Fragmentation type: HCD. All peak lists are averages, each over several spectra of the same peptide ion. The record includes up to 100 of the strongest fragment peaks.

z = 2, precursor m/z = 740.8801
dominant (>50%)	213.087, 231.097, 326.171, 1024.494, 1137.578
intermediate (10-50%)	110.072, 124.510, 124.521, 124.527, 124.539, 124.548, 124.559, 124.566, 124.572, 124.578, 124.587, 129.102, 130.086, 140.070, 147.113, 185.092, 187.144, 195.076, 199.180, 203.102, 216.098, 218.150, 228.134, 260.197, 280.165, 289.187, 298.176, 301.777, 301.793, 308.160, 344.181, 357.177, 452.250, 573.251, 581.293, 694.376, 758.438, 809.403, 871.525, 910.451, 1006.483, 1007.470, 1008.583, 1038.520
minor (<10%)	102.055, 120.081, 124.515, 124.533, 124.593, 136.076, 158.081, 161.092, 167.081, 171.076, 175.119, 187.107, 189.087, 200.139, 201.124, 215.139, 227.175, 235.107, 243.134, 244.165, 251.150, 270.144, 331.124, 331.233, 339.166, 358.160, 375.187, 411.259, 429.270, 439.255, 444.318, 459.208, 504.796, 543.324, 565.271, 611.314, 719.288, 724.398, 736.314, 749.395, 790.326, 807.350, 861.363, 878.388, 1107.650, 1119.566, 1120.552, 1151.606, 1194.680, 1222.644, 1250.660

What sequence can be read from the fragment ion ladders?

A precursor at m/z 740.8801 with charge 2+ means a neutral mass of 1479.746 Da.

The y ions, taken from the C-terminus, build up from water plus a proton (19.018):
y1 147.113: +128.095 = K
y2 218.150: +71.037 = A
y3 289.187: +71.037 = A
y4 452.250: +163.063 = Y
y5 581.293: +129.043 = E
y6 694.376: +113.083 = L/I
y7 809.403: +115.027 = D
y8 910.451: +101.048 = T
y9 1024.494: +114.043 = N
y10 1137.578: +113.084 = L/I
y11 1250.660: +113.082 = L/I
End of the y ladder to MH+: 230.09 = possibly E + T, or M + V (order not shown)

b ladder, read from the N-terminal end, beginning with a proton (1.007):
b2 231.097: +230.090 = possibly E + T, or M + V (order not shown)
b3 344.181: +113.084 = L/I

Combined: [230.090 Da]LLNTDLEYAAK. These steps give only the mass of each gap. Read L as L or I.

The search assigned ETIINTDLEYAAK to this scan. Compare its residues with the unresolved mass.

230.090 Da is ET, whose residues add up to 230.090.
The whole peptide comes to 1479.746 Da, against 1479.746 measured.

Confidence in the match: confident
Assigned peaks:
ion	m/z
a1	102.055
y1-H2O	129.102
y1-NH3	130.086
imm Y	136.076
y1	147.113
internal TI-CO	187.144
internal II-CO	199.180
y2-H2O	200.139
y2-NH3	201.124
a2	203.102
b2-H2O	213.087
internal TI	215.139
internal NT	216.098
y2	218.150
internal II	227.175
internal IN	228.134
b2	231.097
internal YA	235.107
internal LE	243.134
y3	289.187
b3-H2O	326.171
internal NTD	331.124
b3	344.181
internal DLE	358.160
b4-H2O	439.255
y4	452.250
internal TDLE	459.208
y5	581.293
y6	694.376
y7	809.403
y8	910.451
y9-H2O	1006.483
y9-NH3	1007.470
y9	1024.494
y10-H2O	1119.566
y10-NH3	1120.552
y10	1137.578
y11	1250.660